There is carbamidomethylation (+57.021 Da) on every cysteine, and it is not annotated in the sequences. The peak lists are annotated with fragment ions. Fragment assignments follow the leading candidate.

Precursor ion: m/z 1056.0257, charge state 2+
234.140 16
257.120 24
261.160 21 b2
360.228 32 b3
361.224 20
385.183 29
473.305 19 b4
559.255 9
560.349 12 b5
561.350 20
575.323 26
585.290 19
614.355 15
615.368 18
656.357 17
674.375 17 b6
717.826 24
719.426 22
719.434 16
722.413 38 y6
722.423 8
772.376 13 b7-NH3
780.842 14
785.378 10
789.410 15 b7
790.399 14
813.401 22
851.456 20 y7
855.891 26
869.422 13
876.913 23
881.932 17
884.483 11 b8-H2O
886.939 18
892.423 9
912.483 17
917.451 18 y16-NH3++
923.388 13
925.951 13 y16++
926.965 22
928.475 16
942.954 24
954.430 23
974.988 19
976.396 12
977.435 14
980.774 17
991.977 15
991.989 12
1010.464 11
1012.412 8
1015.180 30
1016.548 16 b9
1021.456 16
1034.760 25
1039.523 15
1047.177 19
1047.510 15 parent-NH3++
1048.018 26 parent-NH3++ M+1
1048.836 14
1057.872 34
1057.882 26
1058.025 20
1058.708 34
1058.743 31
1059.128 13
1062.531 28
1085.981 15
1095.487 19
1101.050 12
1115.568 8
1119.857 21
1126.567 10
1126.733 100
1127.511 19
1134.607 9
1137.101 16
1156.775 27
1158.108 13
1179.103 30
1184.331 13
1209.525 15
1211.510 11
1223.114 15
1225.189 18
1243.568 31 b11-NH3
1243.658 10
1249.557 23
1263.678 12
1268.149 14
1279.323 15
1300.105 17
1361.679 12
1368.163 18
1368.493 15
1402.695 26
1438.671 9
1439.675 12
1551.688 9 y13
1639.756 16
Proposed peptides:
1. IFVISNDINEDEFDIISK, probability 99%
Mods: none
Elemental formula: C95H147N21O33
Monoisotopic mass: 2110.0470 Da
Error: -4.8 ppm
Matched intensity: 17%
Bond coverage: 9 of 17
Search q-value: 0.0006
Taxon: Candidatus Lokiarchaeum
Measured neutral mass: 2110.037 Da

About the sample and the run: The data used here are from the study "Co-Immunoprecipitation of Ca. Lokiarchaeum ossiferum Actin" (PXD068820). Organism of origin: Candidatus Lokiarchaeum ossiferum. Experimental condition: material: formaldehyde-crosslinked cell lysate; treatment: anti-Lokiactin antibody pull-down; extract: immunoprecipitation, on-bead digest. Proteins were subjected to digestion with trypsin. Acquisition was done on timsTOF HT.